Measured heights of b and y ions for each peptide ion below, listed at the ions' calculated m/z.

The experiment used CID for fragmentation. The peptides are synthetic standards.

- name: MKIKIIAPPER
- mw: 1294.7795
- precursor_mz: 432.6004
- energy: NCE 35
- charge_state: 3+
mz | Abundance | label
:--- | :--- | :---
175.1190 | 2 | y(1)
201.1108 | 1 | y(3)^2
249.6372 | 30 | y(4)^2
260.1427 | 5 | b(2)
285.1557 | 4 | y(5)^2
307.7065 | 1 | b(5)^2
341.6978 | 1 | y(6)^2
364.2486 | 11 | b(6)^2
373.2268 | 2 | b(3)
398.2398 | 100 | y(7)^2
399.7671 | 30 | b(7)^2
401.2143 | 24 | y(3)
448.2935 | 5 | b(8)^2
462.2873 | 3 | y(8)^2
498.2671 | 43 | y(4)
501.3217 | 3 | b(4)
518.8293 | 17 | y(9)^2
561.3412 | 4 | b(10)^2
569.3042 | 16 | y(5)
582.8768 | 16 | y(10)^2
614.4058 | 4 | b(5)
682.3882 | 3 | y(6)
727.4899 | 3 | b(6)
795.4723 | 3 | y(7)
798.5270 | 11 | b(7)
END

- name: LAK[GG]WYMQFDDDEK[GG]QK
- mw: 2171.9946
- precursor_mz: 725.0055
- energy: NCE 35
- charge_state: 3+
mz | Abundance | label
:--- | :--- | :---
259.1583 | 2 | y(3)^2
275.1714 | 3 | y(2)
323.6796 | 1 | y(4)^2
388.7081 | 6 | b(5)^2
427.2664 | 28 | b(3)
438.7065 | 7 | y(6)^2
454.2284 | 13 | b(6)^2
496.2200 | 15 | y(7)^2
517.3093 | 21 | y(3)
518.2577 | 15 | b(7)^2
569.7542 | 31 | y(8)^2
591.7919 | 6 | b(8)^2
613.3456 | 12 | b(4)
633.7835 | 9 | y(9)^2
646.3519 | 19 | y(4)
649.3054 | 14 | b(9)^2
699.3037 | 21 | y(10)^2
706.8188 | 100 | b(10)^2
761.3788 | 17 | y(5)
764.3323 | 4 | b(11)^2
776.4090 | 18 | b(5)
780.8354 | 15 | y(11)^2
828.8536 | 17 | b(12)^2
873.8751 | 44 | y(12)^2
876.4058 | 15 | y(6)
907.4495 | 13 | b(6)
949.9225 | 12 | b(13)^2
991.4327 | 27 | y(7)
994.9440 | 59 | y(13)^2
1013.9518 | 22 | b(14)^2
1030.4625 | 16 | y(14)^2
1035.5081 | 16 | b(7)
1138.5011 | 22 | y(8)
1182.5764 | 7 | b(8)
1297.6034 | 1 | b(9)
1560.6635 | 1 | y(11)
1656.6998 | 2 | b(12)
END

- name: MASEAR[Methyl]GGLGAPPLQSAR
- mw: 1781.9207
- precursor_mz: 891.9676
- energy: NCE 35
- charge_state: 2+
mz | Abundance | label
:--- | :--- | :---
290.1169 | 1 | b(3)
333.1881 | 4 | y(3)
419.1595 | 1 | b(4)
444.2238 | 2 | b(9)^2
461.2467 | 2 | y(4)
472.7346 | 3 | b(10)^2
490.1966 | 6 | b(5)
505.2931 | 1 | y(10)^2
574.3307 | 1 | y(5)
605.3058 | 1 | b(13)^2
647.3729 | 3 | y(13)^2
660.3134 | 13 | b(6)
661.8479 | 1 | b(14)^2
671.3835 | 3 | y(6)
682.8915 | 100 | y(14)^2
717.3348 | 3 | b(7)
725.8772 | 2 | b(15)^2
747.4128 | 2 | y(15)^2
768.4363 | 63 | y(7)
769.3932 | 7 | b(16)^2
774.3563 | 4 | b(8)
790.9288 | 8 | y(16)^2
804.9117 | 2 | b(17)^2
826.4474 | 5 | y(17)^2
839.4734 | 11 | y(8)
896.4948 | 7 | y(9)
944.4619 | 5 | b(10)
1009.5789 | 6 | y(10)
1015.4990 | 51 | b(11)
1066.6003 | 15 | y(11)
1112.5518 | 5 | b(12)
1123.6218 | 62 | y(12)
1322.6885 | 6 | b(14)
1450.7471 | 6 | b(15)
1580.8503 | 4 | y(16)
1608.8163 | 10 | b(17)
END

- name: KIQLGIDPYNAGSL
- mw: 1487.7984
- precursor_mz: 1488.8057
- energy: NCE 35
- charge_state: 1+
mz | Abundance | label
:--- | :--- | :---
483.3289 | 1 | b(4)
653.4344 | 8 | b(6)
721.3515 | 19 | y(7)
768.4614 | 100 | b(7)
836.3785 | 4 | y(8)
1006.4840 | 4 | y(10)
1028.5775 | 8 | b(9)
1119.5681 | 6 | y(11)
1142.6205 | 10 | b(10)
1213.6576 | 19 | b(11)
1247.6266 | 5 | y(12)
1270.6790 | 7 | b(12)
1357.7111 | 12 | b(13)
1360.7107 | 3 | y(13)
END

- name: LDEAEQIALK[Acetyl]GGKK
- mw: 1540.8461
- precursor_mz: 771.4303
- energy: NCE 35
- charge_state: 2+
mz | Abundance | label
:--- | :--- | :---
229.1183 | 2 | b(2)
332.2292 | 3 | y(3)
358.1609 | 7 | b(3)
389.2507 | 24 | y(4)
429.1980 | 7 | b(4)
557.3350 | 5 | y(10)^2
558.2406 | 7 | b(5)
559.3562 | 37 | y(5)
592.8535 | 26 | y(11)^2
657.3748 | 72 | y(12)^2
672.4403 | 46 | y(6)
686.2991 | 16 | b(6)
698.3776 | 2 | b(13)^2
714.8883 | 19 | y(13)^2
743.4774 | 100 | y(7)
799.3832 | 11 | b(7)
856.5615 | 52 | y(8)
870.4203 | 17 | b(8)
983.5044 | 9 | b(9)
984.6201 | 47 | y(9)
1113.6626 | 33 | y(10)
1153.6100 | 13 | b(10)
1184.6997 | 11 | y(11)
1210.6313 | 3 | b(11)
1267.6528 | 3 | b(12)
1313.7423 | 3 | y(12)
1395.7478 | 5 | b(13)
END